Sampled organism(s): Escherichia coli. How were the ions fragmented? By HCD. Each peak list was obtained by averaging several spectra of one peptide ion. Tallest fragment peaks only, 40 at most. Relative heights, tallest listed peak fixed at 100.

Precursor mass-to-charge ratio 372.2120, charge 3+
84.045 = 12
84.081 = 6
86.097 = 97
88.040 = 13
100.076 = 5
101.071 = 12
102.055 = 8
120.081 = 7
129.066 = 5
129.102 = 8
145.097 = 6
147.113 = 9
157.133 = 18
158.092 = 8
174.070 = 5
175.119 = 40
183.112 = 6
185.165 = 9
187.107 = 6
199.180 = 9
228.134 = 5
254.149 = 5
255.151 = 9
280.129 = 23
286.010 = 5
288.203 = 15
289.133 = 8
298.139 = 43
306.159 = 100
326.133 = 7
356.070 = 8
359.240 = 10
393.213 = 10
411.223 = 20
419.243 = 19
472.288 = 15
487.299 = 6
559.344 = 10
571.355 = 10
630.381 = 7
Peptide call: GAVLASEQALR (confidence 99%)
Modified residues: none | Formula: C47H83N15O16 | Calculated mass: 1113.6142 Da | Explained intensity: 35% | Bonds covered: 6 of 10 | Source protein: NH(3)-dependent NAD(+) synthetase (nadE, P18843) | Protein positions: 113-123 | Order taken from the database: G1-A2, L4-E7
Matched peaks:
ion	m/z
immonium E-H2O	84.05
immonium L/I	86.10
a2	101.07
immonium E	102.06
b2	129.07
y1-NH3	158.09
y1	175.12
b3	228.13
y2	288.20
y3	359.24
y4	487.30